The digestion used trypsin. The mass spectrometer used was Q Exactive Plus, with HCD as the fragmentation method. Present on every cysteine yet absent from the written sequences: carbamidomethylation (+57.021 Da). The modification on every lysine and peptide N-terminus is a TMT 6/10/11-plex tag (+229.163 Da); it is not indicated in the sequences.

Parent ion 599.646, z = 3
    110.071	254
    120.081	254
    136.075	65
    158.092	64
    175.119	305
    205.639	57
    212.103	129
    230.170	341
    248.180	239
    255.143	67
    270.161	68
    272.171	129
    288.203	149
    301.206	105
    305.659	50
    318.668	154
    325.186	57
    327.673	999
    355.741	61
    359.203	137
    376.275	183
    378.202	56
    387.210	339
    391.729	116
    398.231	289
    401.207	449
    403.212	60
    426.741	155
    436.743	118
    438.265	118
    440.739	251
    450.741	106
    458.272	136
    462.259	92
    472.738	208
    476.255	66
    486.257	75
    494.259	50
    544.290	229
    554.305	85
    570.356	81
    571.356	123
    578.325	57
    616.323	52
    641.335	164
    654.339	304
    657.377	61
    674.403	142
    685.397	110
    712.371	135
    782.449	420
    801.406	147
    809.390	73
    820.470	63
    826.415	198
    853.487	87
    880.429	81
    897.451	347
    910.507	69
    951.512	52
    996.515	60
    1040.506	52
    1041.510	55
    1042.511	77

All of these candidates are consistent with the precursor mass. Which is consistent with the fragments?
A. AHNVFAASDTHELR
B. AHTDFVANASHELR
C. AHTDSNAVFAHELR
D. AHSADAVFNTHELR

Option B.

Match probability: 99%
Fragment matches: 110.071 immonium H, 120.081 immonium F, 158.092 y1-NH3, 175.119 y1, 230.170 intact tag, 270.161 b3++, 288.203 y2, 301.206 b1, 318.668 b4-H2O++, 327.673 b4++, 401.207 b5++, 438.265 b2, 450.741 b6++, 486.257 b7++, 554.305 y4, 641.335 y5, 654.339 b4, 712.371 y6, 801.406 b5, 809.390 y7-NH3, 826.415 y7, 880.429 y8-NH3, 897.451 y8, 996.515 y9